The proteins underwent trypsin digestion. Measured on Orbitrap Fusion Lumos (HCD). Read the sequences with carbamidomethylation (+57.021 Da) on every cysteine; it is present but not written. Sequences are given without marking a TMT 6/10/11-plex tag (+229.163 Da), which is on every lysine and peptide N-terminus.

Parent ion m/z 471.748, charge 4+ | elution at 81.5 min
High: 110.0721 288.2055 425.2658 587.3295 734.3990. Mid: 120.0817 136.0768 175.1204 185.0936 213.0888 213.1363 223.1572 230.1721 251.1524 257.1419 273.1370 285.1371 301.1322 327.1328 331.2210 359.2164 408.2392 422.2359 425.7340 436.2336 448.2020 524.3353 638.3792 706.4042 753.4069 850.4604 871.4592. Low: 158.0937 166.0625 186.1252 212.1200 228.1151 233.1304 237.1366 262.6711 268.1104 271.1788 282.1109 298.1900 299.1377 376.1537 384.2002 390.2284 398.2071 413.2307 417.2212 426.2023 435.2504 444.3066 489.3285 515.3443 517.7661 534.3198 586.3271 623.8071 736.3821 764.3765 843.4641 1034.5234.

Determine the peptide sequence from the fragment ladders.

The precursor at m/z 471.748 with charge 4+ has a neutral mass of 1882.963 Da.

The y-ion series, read from the C-terminus, with a start of 19.018 (water plus a proton):
y1 175.1204: +156.1026 = R
y2 288.2055: +113.0851 = L/I
y3 425.2658: +137.0603 = H
y4 524.3353: +99.0695 = V
y5 638.3792: +114.0439 = N
y6 753.4069: +115.0277 = D
y7 850.4604: +97.0535 = P
Going from the last y ion to the whole peptide (MH+): 1033.51 = a gap that this step does not resolve

We read the b series from the N-terminus, starting from a proton (1.007):
b1 359.2164: +358.2091 = E with the terminal +229.16
b3 587.3295: +228.1131 = a gap that may be D + L/I, or E + V, or M + P (this step gives no order)
b4 734.3990: +147.0695 = F
b5 871.4592: +137.0602 = H
b6 1034.5234: +163.0642 = Y

Sequence with mass gaps: E(228.1131 Da)FHYPDNVHLR. L stands for leucine or isoleucine, which have the same mass.

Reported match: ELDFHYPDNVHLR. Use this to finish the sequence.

The gap of 228.1131 is LD, calculated 228.111.
The whole peptide comes to 1882.953 Da, against 1882.963 measured.

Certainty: 0.99
Ions assigned: b3 (587.3295); imm(H) (110.0721); y3 (425.2658); b4 (734.3990); y2 (288.2055); y1 (175.1204); imm(Y) (136.0768); b5²⁺ (436.2336); b1 (359.2164); y6 (753.4069); imm(F) (120.0817); y7²⁺ (425.7340); y3²⁺ (213.1363); y5 (638.3792); internal PDN (327.1328); internal HY-CO (273.1370); internal PD (213.0888); internal FH (285.1371); y7 (850.4604); internal HY (301.1322); b5 (871.4592); a4 (706.4042); internal HL (251.1524); y3-NH3 (408.2392); y4 (524.3353); intact tag (230.1721); internal HL-CO (223.1572); a1 (331.2210); internal FHY (448.2020); internal PD-CO (185.0936); internal FH-CO (257.1419); y2-NH3 (271.1788); b6²⁺ (517.7661); a5 (843.4641); a2 (444.3066); y1-NH3 (158.0937); internal YPD (376.1537); y7-NH3²⁺ (417.2212); y9³⁺ (384.2002); y6-NH3 (736.3821); internal PDNV (426.2023); b6 (1034.5234); b8²⁺ (623.8071); y4²⁺ (262.6711); internal VH (237.1366)